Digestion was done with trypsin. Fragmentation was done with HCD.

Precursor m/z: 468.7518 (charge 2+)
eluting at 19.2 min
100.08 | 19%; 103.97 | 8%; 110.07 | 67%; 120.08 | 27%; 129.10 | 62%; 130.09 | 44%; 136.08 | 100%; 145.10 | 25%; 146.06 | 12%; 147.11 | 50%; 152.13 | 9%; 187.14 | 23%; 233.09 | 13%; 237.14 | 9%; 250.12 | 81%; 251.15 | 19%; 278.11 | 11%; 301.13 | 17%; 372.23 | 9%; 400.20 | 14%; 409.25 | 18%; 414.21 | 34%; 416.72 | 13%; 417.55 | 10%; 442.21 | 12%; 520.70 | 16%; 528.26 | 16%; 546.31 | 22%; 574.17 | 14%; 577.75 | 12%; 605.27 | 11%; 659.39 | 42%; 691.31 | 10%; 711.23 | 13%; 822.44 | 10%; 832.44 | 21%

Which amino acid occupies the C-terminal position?
Lysine, symbol K.

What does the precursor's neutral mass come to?
935.489 Da, where the mass equals 2 times (m/z − 1.00728).

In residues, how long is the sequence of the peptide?
Length: 7 residues.

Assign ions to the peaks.
* 147.11 = y(1)
* 409.25 = y(3)
* 546.31 = y(4)
* 659.39 = y(5)
* 822.44 = y(6)
* 278.11 = b(2)
* 528.26 = b(4)
* 691.31 = b(5)
* 129.10 = y(1)-H2O
* 130.09 = y(1)-NH3
* 250.12 = a(2)
* 251.15 = internal-LH
* 301.13 = internal-HY
* 414.21 = internal-YLH
* 110.07 = immonium H
* 136.08 = immonium Y

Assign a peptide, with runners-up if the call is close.
NYLHYVK
Estimated confidence: near certain, 99%
Alternatives: none

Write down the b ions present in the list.
b2, b4 and b5.